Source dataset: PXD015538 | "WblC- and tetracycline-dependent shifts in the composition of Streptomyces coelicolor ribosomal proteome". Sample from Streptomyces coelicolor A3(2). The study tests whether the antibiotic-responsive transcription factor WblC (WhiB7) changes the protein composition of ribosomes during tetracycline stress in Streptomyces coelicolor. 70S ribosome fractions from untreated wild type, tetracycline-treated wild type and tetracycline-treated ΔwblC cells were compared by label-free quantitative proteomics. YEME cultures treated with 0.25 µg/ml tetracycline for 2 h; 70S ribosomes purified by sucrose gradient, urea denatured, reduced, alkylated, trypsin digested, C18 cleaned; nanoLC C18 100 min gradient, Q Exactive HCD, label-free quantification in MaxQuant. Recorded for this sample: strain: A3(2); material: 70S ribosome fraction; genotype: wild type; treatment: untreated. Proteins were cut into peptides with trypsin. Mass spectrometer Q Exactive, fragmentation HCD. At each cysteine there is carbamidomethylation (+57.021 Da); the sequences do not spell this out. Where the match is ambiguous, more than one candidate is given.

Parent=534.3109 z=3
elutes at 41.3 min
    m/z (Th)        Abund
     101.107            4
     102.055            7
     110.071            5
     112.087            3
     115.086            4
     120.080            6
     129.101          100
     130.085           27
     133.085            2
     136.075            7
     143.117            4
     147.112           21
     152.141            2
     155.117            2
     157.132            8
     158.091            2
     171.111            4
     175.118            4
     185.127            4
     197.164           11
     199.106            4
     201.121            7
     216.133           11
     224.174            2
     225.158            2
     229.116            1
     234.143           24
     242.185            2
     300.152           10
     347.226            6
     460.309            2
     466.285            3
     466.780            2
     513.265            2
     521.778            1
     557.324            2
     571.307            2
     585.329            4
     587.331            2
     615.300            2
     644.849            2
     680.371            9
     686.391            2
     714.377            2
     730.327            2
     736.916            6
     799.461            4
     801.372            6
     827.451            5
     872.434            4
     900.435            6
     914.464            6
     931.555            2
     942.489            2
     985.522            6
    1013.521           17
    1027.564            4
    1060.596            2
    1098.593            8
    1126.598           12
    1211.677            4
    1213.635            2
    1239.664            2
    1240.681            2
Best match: KLADLESREVLLSK
Confidence in the match: 0.99
Modifications: none
Molecular formula: C70H125N19O23
Matched intensity: 58%
Taxon: Streptomyces coelicolor
Measured neutral mass: 1599.911 Da
Stretches of unproven order: S7-E9
Annotated peaks: 101.107 [a1], 102.055 [imm(E)], 112.087 [imm(R-NH3)], 129.101 [y1-H2O], 130.085 [y1-NH3], 147.112 [y1], 216.133 [y2-H2O], 224.174 [b2-H2O], 225.158 [b2-NH3], 234.143 [y2], 242.185 [b2], 300.152 [internal-LAD], 347.226 [y3], 460.309 [y4], 466.285 [y8++], 513.265 [b9-NH3++], 521.778 [b9++], 571.307 [b10++], 587.331 [y10++], 644.849 [y11++], 680.371 [y12++], 736.916 [y13++], 931.555 [y8], 1060.596 [y9]